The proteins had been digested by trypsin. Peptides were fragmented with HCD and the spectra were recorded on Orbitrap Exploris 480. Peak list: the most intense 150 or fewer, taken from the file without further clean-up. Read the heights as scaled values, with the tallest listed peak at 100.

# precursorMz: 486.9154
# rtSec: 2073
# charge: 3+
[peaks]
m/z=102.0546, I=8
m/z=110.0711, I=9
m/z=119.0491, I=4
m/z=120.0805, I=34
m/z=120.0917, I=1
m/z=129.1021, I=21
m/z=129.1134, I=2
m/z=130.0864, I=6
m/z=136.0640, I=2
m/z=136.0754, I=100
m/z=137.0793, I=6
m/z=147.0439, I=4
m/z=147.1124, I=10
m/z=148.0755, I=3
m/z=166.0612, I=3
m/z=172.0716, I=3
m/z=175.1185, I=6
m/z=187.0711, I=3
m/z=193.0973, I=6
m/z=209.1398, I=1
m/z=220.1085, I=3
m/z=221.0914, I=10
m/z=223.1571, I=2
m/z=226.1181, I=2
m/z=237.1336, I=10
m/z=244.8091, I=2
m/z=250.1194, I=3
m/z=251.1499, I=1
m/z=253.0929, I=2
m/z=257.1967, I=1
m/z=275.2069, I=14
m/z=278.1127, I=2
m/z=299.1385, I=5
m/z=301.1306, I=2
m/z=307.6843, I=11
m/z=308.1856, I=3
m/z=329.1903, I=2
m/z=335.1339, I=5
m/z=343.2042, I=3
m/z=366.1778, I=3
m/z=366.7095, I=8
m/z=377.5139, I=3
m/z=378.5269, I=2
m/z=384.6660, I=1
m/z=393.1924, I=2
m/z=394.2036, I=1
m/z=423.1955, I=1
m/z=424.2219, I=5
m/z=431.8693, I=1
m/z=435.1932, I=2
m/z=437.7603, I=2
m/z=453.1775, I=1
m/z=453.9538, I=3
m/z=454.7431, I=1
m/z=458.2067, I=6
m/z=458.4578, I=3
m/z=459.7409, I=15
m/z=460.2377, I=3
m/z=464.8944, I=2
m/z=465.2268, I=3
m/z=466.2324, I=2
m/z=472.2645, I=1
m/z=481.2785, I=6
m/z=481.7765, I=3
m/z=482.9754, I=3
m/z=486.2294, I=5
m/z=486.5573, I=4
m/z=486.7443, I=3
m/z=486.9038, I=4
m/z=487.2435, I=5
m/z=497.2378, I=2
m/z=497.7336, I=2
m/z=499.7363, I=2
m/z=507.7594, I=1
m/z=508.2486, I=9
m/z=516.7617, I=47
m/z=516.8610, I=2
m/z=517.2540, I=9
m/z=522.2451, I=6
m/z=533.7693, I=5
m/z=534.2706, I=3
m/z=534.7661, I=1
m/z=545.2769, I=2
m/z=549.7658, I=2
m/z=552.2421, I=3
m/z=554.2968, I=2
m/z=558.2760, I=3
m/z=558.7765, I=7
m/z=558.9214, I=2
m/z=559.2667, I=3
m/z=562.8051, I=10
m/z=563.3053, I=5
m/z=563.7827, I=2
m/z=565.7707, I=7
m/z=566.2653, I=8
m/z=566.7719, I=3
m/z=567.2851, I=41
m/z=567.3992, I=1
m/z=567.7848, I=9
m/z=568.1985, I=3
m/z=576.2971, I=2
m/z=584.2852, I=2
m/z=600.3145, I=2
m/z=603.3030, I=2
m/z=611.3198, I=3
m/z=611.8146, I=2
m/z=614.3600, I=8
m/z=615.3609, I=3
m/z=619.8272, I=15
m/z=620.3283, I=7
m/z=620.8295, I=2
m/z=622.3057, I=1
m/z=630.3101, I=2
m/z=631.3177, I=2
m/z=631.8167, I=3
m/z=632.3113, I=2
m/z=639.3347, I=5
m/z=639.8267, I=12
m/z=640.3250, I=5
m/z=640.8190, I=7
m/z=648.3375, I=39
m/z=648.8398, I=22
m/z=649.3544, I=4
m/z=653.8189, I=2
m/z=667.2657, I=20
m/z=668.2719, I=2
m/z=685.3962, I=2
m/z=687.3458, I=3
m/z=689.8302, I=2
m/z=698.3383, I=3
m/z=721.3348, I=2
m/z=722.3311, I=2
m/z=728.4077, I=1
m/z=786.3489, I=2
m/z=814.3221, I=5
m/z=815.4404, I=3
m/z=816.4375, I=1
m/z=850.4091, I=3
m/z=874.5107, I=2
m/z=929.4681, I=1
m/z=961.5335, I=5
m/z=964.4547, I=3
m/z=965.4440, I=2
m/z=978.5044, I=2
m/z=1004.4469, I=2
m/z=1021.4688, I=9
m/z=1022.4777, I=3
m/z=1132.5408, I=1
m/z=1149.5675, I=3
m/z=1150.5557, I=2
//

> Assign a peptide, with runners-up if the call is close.
YGNYSTNRLDKK (near certain, 99%)

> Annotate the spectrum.
129.1021 -> y(1)-H2O+ | 129.1134 -> immonium R | 130.0864 -> y(1)-NH3+ | 136.0754 -> immonium Y | 137.0793 -> immonium Y isotope | 147.1124 -> y(1)+ | 193.0973 -> a(2)+ | 221.0914 -> b(2)+ | 257.1967 -> y(2)-H2O+ | 275.2069 -> y(2)+ | 335.1339 -> b(3)+ | 437.7603 -> y(7)++ | 472.2645 -> y(8)-H2O++ | 481.2785 -> y(8)++ | 481.7765 -> y(8)++ isotope | 554.2968 -> y(9)-NH3++ | 562.8051 -> y(9)++ | 563.3053 -> y(9)++ isotope | 568.1985 -> b(5)-NH3+ | 619.8272 -> y(10)++ | 620.3283 -> y(10)++ isotope | 620.8295 -> y(10)++ 2nd isotope | 639.3347 -> y(11)-H2O++ | 639.8267 -> y(11)-NH3++ | 640.3250 -> y(11)-NH3++ isotope | 648.3375 -> y(11)++ | 648.8398 -> y(11)++ isotope | 874.5107 -> y(7)+ | 961.5335 -> y(8)+
Probable co-eluting peptide: VHEGEDFTNADRGSKER, 4+, precursor 487.48. Ions: 175.1185 -> y(1)+ | 237.1336 -> b(2)+ | 366.1778 -> b(3)+ | 423.1955 -> b(4)+ | 552.2421 -> b(5)+ | 667.2657 -> b(6)+